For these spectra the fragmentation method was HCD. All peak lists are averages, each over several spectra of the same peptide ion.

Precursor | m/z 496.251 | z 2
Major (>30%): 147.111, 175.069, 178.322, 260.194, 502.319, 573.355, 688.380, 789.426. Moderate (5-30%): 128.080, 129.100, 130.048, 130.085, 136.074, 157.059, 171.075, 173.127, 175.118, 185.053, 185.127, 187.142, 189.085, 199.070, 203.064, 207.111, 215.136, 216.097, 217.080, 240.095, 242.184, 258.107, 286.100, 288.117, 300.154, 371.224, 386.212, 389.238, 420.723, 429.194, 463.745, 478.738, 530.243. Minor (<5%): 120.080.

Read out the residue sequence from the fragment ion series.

With a charge of 2+, the precursor at m/z 496.251 amounts to 990.487 Da as a neutral molecule.

y ladder (C-terminus first), start = water + proton (19.018):
y1 147.111: +128.093 = K
y2 260.194: +113.083 = L/I
y3 389.238: +129.044 = E
y4 502.319: +113.081 = L/I
y5 573.355: +71.036 = A
y6 688.380: +115.025 = D
y7 789.426: +101.046 = T
Gap between the last y ion and the whole peptide (MH+): 202.07 = possibly A + M, or C + V, or D + S (order not shown)

These singly charged ions give only part of the sequence: [202.07]TDALELK. I and L are not distinguished.

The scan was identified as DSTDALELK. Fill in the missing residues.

202.07 = DS (calculated 202.059)
The whole peptide comes to 990.487 Da, against 990.487 measured.

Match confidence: 0.99
Interpreted peaks:
y1 147.111
y2 260.194
y3 389.238
y4 502.319
y5 573.355
y6 688.380
y7 789.426
b2 203.064
y1-H2O 129.100
y1-NH3 130.085
y2-H2O 242.184
y3-H2O 371.224
y7-H2O^2 386.212
b2-H2O 185.053
b3-H2O 286.100
a2 175.069
int ST-H2O 171.075
int AL 185.127
int ST 189.085
int TD-H2O 199.070
int TD 217.080
int TDA 288.117
int DAL 300.154
int DALE 429.194